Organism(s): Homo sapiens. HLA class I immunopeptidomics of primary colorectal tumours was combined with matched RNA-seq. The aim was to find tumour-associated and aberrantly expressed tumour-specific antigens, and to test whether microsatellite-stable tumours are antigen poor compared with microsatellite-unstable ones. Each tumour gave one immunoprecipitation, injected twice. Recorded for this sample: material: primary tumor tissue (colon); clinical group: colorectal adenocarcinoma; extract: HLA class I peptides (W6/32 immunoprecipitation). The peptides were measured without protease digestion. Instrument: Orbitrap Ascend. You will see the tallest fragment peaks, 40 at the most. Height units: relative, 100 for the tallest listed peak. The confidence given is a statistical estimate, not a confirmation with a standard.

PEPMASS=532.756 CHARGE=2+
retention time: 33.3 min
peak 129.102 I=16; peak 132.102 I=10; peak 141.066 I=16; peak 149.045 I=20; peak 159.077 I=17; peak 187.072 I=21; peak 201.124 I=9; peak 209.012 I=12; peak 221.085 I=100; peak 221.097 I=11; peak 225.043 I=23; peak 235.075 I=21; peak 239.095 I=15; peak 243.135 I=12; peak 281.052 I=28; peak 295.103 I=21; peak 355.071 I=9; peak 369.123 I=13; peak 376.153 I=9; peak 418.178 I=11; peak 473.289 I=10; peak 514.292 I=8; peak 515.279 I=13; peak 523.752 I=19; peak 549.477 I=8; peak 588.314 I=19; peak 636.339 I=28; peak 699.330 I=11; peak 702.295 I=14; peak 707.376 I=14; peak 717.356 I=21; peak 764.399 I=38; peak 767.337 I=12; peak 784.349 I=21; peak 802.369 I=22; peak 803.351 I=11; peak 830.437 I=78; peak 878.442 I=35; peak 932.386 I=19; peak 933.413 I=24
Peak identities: y1+ +L 132.102, y6+ 636.339, y7+ +A 707.376, y8+ +G 764.399, y9+ +N 878.442, b2+ +GE 187.072, b9+ 802.369, b10+ +M 933.413, a2+ 159.077, p-H2O++ 523.752
Proposed sequence: GENGAGKSTML
Conf.: 0.99
Monoisotopic mass: 1063.4968 Da; Bonds covered: 6 of 10; From protein: ATP-binding cassette sub-family F member 3 (ABCF3, Q9NUQ8); Residues: 525-535; Observed mass: 1063.497 Da; Residues whose order the peaks leave open: G1-E2, G6-T9